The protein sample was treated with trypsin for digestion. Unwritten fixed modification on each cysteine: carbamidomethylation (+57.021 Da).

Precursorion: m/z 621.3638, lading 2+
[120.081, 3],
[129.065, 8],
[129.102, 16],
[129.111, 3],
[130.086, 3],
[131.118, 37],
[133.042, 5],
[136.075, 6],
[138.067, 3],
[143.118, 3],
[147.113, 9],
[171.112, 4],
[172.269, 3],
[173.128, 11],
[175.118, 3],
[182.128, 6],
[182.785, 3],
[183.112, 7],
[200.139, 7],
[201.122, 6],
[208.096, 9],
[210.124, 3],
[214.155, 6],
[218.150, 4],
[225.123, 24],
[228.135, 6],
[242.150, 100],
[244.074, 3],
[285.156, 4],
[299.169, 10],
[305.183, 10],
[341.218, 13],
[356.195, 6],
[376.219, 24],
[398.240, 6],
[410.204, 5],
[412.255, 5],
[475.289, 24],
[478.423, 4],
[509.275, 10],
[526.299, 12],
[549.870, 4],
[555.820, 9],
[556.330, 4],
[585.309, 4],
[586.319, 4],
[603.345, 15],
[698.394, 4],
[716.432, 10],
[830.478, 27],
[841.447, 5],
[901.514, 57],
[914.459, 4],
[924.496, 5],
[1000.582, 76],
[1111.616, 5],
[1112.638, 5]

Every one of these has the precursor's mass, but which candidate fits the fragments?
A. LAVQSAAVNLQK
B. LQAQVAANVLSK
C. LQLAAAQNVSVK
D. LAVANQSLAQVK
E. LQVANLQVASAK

E (LQVANLQVASAK). The number of matched b and y ions is 3 for A, 3 for B, 3 for C, 1 for D and 14 for E.

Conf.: very strong, 99%
Assigned peaks:
m/z 129.102: y1-H2O
m/z 130.086: y1-NH3
m/z 143.118: VA-CO internal
m/z 147.113: y1
m/z 171.112: VA internal
m/z 200.139: y2-H2O
m/z 201.122: y2-NH3
m/z 214.155: a2
m/z 218.150: y2
m/z 225.123: b2-NH3
m/z 228.135: QV internal
m/z 242.150: b2
m/z 285.156: VAN internal
m/z 299.169: QVA internal
m/z 305.183: y3
m/z 341.218: b3
m/z 356.195: NLQ internal
m/z 376.219: y4
m/z 398.240: VANL internal
m/z 412.255: b4
m/z 475.289: y5
m/z 509.275: b5-NH3
m/z 526.299: b5
m/z 555.820: y11-H2O(2+)
m/z 586.319: y6-NH3
m/z 603.345: y6
m/z 716.432: y7
m/z 830.478: y8
m/z 901.514: y9
m/z 1000.582: y10
m/z 1111.616: y11-NH3